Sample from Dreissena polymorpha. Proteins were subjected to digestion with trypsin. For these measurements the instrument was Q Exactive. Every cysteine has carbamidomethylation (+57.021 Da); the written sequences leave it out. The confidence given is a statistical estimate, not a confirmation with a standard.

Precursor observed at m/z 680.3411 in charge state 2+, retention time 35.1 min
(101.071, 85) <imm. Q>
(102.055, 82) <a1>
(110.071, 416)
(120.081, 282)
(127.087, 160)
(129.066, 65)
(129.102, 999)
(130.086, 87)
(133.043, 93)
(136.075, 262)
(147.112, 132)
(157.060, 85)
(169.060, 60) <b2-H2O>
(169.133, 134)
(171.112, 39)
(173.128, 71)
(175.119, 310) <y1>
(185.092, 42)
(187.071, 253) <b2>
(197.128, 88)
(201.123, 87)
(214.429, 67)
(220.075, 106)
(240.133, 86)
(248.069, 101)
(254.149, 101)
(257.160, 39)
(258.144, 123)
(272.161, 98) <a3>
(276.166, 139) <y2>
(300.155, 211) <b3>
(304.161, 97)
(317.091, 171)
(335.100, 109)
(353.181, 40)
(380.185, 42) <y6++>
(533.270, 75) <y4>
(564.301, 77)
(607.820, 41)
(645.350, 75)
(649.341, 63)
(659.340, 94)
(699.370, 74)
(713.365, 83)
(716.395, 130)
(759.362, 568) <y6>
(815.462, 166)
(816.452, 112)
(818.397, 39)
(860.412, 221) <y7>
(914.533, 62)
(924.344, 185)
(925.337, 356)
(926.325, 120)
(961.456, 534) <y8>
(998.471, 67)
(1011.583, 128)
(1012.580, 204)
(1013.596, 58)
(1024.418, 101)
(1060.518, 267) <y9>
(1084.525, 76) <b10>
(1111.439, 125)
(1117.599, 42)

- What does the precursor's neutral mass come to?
  First m/z − 1.00728, then × 2: 1358.668 Da.

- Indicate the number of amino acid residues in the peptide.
  Number of residues: 12.

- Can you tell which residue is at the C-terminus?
  Arginine (R)

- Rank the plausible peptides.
  EGIVTTPEQETR
Estimated confidence: 0.99

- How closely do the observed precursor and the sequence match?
  theoretical_mz=680.3412; error=-0.1 ppm.